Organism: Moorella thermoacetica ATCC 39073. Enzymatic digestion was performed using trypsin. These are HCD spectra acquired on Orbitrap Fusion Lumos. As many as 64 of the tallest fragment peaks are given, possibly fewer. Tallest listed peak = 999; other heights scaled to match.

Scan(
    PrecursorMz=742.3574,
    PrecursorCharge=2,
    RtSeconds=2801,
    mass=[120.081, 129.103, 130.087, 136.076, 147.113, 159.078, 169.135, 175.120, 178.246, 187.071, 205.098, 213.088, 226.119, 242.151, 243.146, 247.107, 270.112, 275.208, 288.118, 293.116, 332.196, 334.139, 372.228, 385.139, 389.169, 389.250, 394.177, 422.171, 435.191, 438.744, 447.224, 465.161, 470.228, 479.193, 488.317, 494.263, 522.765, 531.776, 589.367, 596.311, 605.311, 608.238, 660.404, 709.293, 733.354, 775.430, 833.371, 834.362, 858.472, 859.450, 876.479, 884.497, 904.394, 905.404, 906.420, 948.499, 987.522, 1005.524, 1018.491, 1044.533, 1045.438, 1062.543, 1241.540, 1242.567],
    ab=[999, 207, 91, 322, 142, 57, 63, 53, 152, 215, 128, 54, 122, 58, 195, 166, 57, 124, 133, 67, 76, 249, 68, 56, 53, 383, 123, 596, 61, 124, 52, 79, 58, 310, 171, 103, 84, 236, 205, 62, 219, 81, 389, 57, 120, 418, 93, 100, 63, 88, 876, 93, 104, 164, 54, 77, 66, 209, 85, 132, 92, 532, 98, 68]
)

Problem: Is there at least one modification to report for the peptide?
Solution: Yes, the following: cyclisation to pyroglutamate on the N-terminus.

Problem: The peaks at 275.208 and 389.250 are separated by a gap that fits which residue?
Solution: A difference of 114.042 is observed; it matches asparagine (N), residue mass 114.043.

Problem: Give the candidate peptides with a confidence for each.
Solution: [-17.0265]-QYFGETDATVNKK
Confidence: 99%

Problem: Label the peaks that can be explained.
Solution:
Imm-F	120.08
y1-H2O	129.10
y1-NH3	130.09
Imm-Y	136.08
y1	147.11
internal-GE-CO	159.08
internal-GE	187.07
internal-FG	205.10
internal-NK	243.15
a2	247.11
y2	275.21
internal-GET	288.12
internal-FGE	334.14
y3-NH3	372.23
internal-TDAT	389.17
y3	389.25
a3	394.18
b3	422.17
internal-FGET	435.19
y8^2	438.74
b4	479.19
y4	488.32
y9-H2O^2	494.26
y10-H2O^2	522.77
y10^2	531.78
y5	589.37
y11^2	605.31
b5	608.24
y6	660.40
parent-H2O^2	733.35
y7	775.43
y8-H2O	858.47
y8-NH3	859.45
y8	876.48
y9	1005.52
y10-H2O	1044.53
y10	1062.54

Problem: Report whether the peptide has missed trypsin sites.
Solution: Total missed: 1 (after K12).

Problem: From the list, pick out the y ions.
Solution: y1, y2, y3, y4, y5, y6, y7, y8, y9, y10 and y11.

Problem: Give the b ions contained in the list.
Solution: b3, b4 and b5.